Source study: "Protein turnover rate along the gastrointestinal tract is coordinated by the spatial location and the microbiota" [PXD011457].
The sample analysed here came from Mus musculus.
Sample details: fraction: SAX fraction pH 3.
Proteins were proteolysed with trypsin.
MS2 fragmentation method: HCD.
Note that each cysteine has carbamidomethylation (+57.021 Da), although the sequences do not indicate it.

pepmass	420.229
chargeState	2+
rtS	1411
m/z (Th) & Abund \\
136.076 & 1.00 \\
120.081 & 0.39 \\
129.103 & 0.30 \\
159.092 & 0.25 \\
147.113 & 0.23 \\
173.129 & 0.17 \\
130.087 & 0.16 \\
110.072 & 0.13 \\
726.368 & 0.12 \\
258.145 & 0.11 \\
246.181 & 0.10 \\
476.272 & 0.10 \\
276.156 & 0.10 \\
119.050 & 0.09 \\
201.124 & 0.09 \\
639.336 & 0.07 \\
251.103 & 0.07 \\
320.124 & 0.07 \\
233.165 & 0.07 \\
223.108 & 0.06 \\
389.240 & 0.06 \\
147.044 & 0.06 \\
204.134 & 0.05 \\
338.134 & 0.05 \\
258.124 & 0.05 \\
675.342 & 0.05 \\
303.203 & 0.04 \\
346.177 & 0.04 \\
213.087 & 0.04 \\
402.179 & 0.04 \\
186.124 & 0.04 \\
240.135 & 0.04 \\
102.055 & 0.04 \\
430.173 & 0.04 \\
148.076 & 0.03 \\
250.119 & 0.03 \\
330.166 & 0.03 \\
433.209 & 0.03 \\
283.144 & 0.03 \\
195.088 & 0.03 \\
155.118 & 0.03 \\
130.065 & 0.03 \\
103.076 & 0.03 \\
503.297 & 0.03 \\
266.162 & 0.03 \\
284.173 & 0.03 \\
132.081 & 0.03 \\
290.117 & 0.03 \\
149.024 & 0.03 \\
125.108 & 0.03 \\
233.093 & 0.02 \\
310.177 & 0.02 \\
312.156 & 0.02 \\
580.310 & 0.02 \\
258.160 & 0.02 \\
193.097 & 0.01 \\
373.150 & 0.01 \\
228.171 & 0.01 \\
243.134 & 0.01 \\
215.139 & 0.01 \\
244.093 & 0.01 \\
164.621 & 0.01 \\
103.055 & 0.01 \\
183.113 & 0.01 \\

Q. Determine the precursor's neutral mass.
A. The value is 838.443 Da, the product of (m/z − 1.00728) and 2.

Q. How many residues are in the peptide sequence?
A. Residues: 7.

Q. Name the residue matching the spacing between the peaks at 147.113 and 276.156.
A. The peaks are 129.043 apart, matching glutamate (E) with residue mass 129.043.

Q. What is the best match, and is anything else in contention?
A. LSYSLEK, very strong, 99%

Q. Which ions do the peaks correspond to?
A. [(147.113, "y1"), (276.156, "y2"), (389.240, "y3"), (476.272, "y4"), (639.336, "y5"), (726.368, "y6"), (201.124, "b2"), (129.103, "y1-H2O"), (130.087, "y1-NH3"), (258.145, "y2-H2O"), (183.113, "b2-H2O"), (346.177, "b3-H2O"), (433.209, "b4-H2O"), (675.342, "b6-H2O"), (173.129, "a2"), (215.139, "int LE-CO"), (223.108, "int SY-CO"), (233.093, "int SY-H2O"), (243.134, "int LE"), (251.103, "int SY"), (312.156, "int SLE-H2O"), (320.124, "int SYS-H2O"), (330.166, "int SLE"), (338.134, "int SYS"), (102.055, "imm. E"), (136.076, "imm. Y")]

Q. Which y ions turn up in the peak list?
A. y1, y2, y3, y4, y5 and y6.

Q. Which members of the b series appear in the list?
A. b2.

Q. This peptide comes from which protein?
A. A-kinase anchor protein 9 (Akap9, Q70FJ1), residues 2650 to 2656.